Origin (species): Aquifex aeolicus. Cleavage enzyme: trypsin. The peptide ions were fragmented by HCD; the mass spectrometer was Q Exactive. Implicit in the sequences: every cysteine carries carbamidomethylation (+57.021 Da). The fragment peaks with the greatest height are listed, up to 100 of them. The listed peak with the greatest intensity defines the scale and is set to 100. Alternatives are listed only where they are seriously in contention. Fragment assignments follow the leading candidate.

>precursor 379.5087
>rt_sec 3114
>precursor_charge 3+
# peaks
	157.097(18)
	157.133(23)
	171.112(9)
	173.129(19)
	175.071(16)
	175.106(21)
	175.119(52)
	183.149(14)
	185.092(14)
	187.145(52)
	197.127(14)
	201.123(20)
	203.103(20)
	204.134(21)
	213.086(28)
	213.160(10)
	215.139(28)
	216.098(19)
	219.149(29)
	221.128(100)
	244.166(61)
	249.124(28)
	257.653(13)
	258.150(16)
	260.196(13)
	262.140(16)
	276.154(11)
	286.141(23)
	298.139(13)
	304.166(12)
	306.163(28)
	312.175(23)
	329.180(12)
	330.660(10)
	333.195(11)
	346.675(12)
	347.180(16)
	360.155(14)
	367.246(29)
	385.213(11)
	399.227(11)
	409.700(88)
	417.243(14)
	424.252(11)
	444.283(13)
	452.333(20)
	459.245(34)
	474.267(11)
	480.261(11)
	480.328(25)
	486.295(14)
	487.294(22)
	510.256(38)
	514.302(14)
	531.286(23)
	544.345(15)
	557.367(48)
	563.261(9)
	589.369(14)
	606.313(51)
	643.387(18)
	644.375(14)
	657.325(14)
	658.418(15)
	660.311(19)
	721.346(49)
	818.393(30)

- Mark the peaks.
  y1 = 175.12; y2 = 312.18; y3 = 459.25; y4 = 606.31; y5 = 721.35; y6 = 818.39; y6++ = 409.70; b2 = 175.07; internal-PDF = 360.16

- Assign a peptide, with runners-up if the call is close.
  SSGSPDFFHR
P(correct): 99%

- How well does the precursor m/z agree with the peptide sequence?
  The calculated m/z equals 379.5088; accordingly, the error equals -0.4 ppm.